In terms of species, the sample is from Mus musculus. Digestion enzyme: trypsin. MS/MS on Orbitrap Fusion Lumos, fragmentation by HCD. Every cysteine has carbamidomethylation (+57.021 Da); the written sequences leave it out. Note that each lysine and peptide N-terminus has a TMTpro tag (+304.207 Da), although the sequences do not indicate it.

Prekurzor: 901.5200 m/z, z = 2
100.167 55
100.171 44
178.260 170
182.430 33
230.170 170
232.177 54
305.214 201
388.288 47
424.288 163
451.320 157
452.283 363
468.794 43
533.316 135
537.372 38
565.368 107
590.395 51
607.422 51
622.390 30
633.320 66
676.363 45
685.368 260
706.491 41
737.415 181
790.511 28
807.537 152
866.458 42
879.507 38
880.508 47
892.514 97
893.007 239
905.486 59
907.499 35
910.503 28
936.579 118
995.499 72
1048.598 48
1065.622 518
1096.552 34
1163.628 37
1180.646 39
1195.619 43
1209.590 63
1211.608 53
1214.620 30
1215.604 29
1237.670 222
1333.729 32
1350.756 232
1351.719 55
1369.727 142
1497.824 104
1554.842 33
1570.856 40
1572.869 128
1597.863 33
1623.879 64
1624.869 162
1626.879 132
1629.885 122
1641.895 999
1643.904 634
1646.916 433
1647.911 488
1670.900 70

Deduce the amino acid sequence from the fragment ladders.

Precursor (2+) at m/z 901.5200: neutral mass 1801.025 Da.

Here is the y series, read from the C-terminus and starting from water plus a proton (19.018):
y1 451.320: +432.302 = K(+304.21)
y2 607.422: +156.102 = R
y3 706.491: +99.069 = V
y4 807.537: +101.046 = T
y5 936.579: +129.042 = E
y6 1065.622: +129.043 = E
y7 1180.646: +115.024 = D
y8 1237.670: +57.024 = G
y9 1350.756: +113.086 = L/I
Difference between MH+ and the last y ion: 451.28 = F with the terminal +304.21

b series | from N-terminus | start H+ (1.007):
b1 452.283: +451.276 = F with the terminal +304.21
b2 565.368: +113.085 = L/I
b3 622.390: +57.022 = G
b4 737.415: +115.025 = D
b5 866.458: +129.043 = E
b6 995.499: +129.041 = E
b7 1096.552: +101.053 = T
b8 1195.619: +99.067 = V
b9 1351.719: +156.100 = R
Step from the last b ion to MH+ less water: 432.30 = K(+304.21)

Matched to FLGDEETVRK, 1801.023 Da calc. Telling L from I takes more than these masses.

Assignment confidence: 0.99
Annotation: 305.214 [tag ion], 424.288 [a1], 451.320 [y1], 452.283 [b1], 468.794 [y5^2], 533.316 [y6^2], 537.372 [a2], 565.368 [b2], 590.395 [y2-NH3], 607.422 [y2], 622.390 [b3], 676.363 [b9^2], 706.491 [y3], 737.415 [b4], 790.511 [y4-NH3], 807.537 [y4], 866.458 [b5], 892.514 [p-H2O^2], 893.007 [p-NH3^2], 936.579 [y5], 995.499 [b6], 1048.598 [y6-NH3], 1065.622 [y6], 1096.552 [b7], 1163.628 [y7-NH3], 1180.646 [y7], 1195.619 [b8], 1237.670 [y8], 1350.756 [y9], 1351.719 [b9]